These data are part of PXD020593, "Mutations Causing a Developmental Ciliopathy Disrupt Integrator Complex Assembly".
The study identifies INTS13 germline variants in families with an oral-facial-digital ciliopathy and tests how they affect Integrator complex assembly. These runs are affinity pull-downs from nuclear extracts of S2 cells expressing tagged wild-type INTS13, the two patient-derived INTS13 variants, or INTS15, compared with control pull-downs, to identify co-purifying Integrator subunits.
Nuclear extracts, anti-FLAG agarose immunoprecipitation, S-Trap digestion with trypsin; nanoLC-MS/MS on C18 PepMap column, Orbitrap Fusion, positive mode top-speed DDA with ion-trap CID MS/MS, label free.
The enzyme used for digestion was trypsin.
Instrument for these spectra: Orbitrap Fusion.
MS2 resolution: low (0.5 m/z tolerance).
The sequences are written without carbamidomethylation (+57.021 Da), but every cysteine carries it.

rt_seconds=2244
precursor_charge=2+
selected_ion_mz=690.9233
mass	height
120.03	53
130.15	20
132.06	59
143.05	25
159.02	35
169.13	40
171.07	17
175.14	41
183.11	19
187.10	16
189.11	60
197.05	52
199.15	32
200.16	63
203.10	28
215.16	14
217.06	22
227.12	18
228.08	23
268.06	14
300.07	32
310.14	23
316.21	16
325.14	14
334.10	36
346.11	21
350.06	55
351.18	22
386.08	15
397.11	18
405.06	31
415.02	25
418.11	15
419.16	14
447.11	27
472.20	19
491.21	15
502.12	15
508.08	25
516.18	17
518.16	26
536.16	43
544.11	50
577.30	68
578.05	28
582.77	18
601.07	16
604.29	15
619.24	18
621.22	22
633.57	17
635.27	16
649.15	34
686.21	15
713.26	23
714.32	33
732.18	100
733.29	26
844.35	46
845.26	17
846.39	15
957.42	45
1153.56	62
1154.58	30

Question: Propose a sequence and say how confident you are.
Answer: {"NLPVIMQLALLR": "99%"}

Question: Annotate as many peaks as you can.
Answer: y1 at 175.14; y4 at 472.20; y6 at 713.26; y7 at 844.35; y8 at 957.42; y10 at 1153.56; y10++ at 577.30; b2 at 228.08; b3 at 325.14; a2 at 200.16; y7 iso1 at 845.26; y10 iso1 at 1154.58

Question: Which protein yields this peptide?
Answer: Integrator complex subunit 8 (IntS8, A1ZAK1, Drosophila melanogaster), residues 144 to 155.

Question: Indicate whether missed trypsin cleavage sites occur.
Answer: Missed cleavages: none.